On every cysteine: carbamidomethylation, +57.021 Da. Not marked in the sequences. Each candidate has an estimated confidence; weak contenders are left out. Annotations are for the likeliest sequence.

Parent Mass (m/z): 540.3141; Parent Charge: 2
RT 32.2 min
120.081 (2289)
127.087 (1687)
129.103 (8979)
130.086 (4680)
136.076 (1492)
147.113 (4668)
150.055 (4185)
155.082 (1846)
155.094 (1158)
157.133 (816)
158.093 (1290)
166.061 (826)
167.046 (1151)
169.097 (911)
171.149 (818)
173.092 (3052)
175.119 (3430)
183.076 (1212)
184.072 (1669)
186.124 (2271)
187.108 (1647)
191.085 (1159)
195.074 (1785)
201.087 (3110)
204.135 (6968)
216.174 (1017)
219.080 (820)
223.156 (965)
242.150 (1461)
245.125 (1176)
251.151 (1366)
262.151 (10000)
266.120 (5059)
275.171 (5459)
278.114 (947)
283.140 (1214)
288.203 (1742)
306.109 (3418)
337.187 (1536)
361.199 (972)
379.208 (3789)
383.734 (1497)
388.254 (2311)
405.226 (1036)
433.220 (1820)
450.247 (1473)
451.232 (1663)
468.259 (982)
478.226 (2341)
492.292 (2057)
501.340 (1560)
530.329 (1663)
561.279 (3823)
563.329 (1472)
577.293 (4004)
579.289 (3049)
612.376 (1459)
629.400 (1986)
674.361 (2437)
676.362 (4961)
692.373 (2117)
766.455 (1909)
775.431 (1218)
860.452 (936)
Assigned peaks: 147.113 -> y1, 204.135 -> y2, 275.171 -> y3, 388.254 -> y4, 501.340 -> y5, 629.400 -> y6, 766.455 -> y7, 383.734 -> y7^2, 201.087 -> b2, 451.232 -> b4, 579.289 -> b5, 692.373 -> b6, 129.103 -> y1-18, 130.086 -> y1-17, 186.124 -> y2-18, 187.108 -> y2-17, 612.376 -> y6-17, 183.076 -> b2-18, 433.220 -> b4-18, 561.279 -> b5-18, 674.361 -> b6-18, 173.092 -> a2, 242.150 -> int. LAG, 379.208 -> int. IHQ, 450.247 -> int. AIHQ, 492.292 -> int. IHQI
Sequence: EAIHQILAGK
Match probability: 0.99
Modifications: none
Chemical formula: C48H82N14O14
Explained intensity: 50%
Backbone bonds with an ion: 8 of 9
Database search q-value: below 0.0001
Protein's organism: Proteus mirabilis
Observed mass: 1078.614 Da
Stretches of unproven order: E1-A2

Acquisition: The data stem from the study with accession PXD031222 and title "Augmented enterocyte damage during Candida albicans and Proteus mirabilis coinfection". Organisms in this study: Candida albicans and Proteus mirabilis HI4320. Experimental condition: strain: HI4320; medium: KBM cell culture medium; treatment: none (unconditioned medium); time: 5 h. The peptides result from digestion with trypsin. Instrument: Q Exactive HF.